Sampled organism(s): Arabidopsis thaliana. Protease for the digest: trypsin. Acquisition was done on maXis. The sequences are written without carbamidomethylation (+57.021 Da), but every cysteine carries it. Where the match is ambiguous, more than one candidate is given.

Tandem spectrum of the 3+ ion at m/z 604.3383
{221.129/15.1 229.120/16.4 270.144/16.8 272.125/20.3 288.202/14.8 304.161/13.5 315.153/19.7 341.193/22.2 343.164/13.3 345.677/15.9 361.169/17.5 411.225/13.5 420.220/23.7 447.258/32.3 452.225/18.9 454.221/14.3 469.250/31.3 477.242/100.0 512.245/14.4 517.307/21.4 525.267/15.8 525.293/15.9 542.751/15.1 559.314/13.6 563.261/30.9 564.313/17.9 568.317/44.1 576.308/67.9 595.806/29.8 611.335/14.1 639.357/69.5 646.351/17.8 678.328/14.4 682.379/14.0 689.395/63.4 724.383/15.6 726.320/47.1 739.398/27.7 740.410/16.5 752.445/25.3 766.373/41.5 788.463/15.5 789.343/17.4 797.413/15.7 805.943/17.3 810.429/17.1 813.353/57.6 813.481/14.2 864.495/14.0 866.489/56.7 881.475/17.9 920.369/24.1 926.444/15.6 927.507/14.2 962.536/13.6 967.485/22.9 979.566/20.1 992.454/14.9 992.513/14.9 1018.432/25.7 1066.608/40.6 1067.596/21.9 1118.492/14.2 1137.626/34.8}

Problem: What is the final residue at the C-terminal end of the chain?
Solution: Residue: lysine (K).

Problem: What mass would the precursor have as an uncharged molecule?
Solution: The expression (m/z − 1.00728) × 3 evaluates to 1809.993 Da.

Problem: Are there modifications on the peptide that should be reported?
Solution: Modifications to report: none.

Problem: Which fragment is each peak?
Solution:
270.144	b3-H2O
341.193	y3
361.169	int STTA
452.225	y4-NH3
469.250	y4
525.293	y10-NH3(2+)
568.317	y5
639.357	y6
752.445	y7
805.943	y16(2+)
866.489	y8
927.507	b10-H2O
962.536	y9-NH3
979.566	y9
1066.608	y10
1137.626	y11

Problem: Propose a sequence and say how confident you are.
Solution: LSSTTALASLNLAVQGHK (almost certain, 99%)
Looks chimeric with: IINEPTAAALSYGMNNK (3+, m/z 602.97): y5 563.261, y6 726.320, b7 739.398, b8 810.429, y7 813.353, b9 881.475, y8 926.444